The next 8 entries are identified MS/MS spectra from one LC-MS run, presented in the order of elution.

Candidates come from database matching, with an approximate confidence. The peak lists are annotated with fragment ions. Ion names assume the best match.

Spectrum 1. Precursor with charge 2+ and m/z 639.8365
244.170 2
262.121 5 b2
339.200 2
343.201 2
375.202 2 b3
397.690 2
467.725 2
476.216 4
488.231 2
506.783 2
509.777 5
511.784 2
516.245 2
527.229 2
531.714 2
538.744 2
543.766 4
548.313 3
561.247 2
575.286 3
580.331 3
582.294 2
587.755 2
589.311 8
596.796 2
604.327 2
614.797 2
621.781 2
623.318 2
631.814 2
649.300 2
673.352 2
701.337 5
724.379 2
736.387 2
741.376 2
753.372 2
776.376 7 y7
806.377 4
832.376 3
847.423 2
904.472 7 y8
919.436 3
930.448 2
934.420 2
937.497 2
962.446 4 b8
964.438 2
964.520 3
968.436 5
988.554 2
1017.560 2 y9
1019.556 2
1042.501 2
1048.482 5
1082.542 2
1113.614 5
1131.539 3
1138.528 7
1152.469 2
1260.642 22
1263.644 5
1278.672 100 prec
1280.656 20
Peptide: FNLKNDTELGK (90%)
Calculated mass: 1277.6616 Da; Observed mass: 1277.658 Da

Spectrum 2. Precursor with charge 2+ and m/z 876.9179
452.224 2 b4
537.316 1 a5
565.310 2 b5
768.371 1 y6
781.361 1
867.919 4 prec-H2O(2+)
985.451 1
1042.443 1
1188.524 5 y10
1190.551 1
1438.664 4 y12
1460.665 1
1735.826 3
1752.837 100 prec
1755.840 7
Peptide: LSNHIFSGEYHSSFK (90%)
Calculated mass: 1751.8267 Da; Observed mass: 1751.821 Da

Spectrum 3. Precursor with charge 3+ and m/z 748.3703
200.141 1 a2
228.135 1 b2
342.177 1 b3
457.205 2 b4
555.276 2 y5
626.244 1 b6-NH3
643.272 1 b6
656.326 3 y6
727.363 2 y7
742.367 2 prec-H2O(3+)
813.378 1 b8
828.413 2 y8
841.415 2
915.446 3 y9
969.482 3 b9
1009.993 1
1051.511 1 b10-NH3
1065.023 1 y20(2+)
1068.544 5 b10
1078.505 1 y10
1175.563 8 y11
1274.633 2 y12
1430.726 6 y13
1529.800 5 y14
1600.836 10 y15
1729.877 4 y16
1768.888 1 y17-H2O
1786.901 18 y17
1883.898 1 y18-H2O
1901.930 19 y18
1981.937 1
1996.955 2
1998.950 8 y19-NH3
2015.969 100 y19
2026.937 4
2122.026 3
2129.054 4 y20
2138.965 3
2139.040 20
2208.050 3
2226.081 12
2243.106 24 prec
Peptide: NINDGEAVRVPYSTATGYTSK (99%)
Calculated mass: 2242.0866 Da; Observed mass: 2242.089 Da

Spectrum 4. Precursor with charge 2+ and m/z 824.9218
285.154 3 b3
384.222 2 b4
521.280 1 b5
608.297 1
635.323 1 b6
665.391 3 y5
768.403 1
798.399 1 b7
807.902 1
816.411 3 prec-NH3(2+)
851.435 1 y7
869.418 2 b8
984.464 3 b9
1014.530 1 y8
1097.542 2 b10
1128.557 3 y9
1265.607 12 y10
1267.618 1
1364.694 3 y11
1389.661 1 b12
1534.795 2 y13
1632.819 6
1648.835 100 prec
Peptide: NGLVHNYADLYELK (99%)
Calculated mass: 1647.8257 Da; Observed mass: 1647.829 Da

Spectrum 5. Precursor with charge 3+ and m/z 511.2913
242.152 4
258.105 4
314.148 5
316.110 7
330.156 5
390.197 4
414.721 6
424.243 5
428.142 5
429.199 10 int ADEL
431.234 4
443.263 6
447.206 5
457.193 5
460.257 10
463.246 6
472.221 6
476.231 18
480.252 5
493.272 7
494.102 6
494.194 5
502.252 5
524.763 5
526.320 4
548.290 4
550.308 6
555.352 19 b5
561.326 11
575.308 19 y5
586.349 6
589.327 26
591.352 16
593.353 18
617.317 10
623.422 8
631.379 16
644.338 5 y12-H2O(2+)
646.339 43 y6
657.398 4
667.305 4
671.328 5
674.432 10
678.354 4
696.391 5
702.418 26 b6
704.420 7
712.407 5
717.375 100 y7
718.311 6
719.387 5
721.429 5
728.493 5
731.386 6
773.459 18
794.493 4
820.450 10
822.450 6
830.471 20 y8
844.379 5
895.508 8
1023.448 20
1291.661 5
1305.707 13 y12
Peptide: IIKEAFIAADELAK (90%)
Calculated mass: 1530.8657 Da; Observed mass: 1530.852 Da

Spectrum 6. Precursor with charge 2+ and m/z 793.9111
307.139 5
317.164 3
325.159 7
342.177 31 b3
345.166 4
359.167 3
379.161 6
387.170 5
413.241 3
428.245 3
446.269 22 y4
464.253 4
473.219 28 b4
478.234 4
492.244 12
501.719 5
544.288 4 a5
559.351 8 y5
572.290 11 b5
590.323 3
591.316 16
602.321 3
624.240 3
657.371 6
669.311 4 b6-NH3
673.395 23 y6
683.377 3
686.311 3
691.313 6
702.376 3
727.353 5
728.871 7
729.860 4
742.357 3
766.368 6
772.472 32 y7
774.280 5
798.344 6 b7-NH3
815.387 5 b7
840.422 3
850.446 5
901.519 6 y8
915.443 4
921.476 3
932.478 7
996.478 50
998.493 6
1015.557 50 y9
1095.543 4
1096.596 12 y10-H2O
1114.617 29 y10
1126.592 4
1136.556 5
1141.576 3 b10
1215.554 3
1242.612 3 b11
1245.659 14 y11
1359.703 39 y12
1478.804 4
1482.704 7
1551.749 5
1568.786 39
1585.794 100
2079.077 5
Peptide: NINMVNEVNLTAVR (90%)
Calculated mass: 1585.8246 Da; Observed mass: 1585.808 Da

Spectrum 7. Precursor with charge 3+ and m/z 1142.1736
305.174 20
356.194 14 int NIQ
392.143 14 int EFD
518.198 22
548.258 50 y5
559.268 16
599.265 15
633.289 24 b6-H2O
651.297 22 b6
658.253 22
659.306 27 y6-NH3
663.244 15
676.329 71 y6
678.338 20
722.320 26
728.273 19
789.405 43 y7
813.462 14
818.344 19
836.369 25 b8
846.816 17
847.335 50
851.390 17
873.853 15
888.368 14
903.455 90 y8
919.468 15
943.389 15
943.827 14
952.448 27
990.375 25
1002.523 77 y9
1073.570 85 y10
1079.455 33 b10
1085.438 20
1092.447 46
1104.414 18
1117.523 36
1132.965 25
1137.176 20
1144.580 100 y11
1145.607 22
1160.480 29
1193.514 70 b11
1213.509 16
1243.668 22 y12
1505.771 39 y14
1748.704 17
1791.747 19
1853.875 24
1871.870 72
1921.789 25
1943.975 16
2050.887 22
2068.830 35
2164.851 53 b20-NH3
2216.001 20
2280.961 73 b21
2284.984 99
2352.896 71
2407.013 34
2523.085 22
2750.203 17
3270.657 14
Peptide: YTGTLDANDQNPNDDGVEFDVAAVNIQENGTK (90%)
Calculated mass: 3423.5339 Da; Observed mass: 3423.499 Da

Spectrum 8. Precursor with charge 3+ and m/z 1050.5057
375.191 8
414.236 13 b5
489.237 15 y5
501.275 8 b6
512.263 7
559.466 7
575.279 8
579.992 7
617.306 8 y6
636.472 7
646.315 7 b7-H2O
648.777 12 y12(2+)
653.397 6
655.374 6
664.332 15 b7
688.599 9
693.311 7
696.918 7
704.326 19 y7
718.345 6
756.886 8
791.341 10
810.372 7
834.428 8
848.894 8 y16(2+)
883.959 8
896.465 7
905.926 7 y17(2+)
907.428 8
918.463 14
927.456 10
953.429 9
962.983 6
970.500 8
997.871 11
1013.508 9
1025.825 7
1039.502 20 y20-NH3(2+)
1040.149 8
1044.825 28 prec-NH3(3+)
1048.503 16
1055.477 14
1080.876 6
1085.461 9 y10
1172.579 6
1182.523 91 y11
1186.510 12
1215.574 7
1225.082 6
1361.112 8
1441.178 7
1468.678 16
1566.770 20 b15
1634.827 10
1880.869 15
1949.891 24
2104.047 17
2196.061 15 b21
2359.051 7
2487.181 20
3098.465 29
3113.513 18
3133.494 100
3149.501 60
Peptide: VTAAASYYDINVANLVTSNPMYSSQGGEAR (90%)
Calculated mass: 3148.4771 Da; Observed mass: 3148.495 Da

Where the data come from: The analysed material came from Flavobacterium johnsoniae. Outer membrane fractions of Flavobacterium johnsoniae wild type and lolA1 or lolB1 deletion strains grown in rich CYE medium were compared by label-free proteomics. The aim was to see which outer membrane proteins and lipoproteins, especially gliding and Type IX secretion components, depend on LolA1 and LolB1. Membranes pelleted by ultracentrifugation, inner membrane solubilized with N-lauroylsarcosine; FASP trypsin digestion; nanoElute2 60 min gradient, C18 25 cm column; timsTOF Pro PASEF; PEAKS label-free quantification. enzyme=trypsin. Data were collected on timsTOF Pro.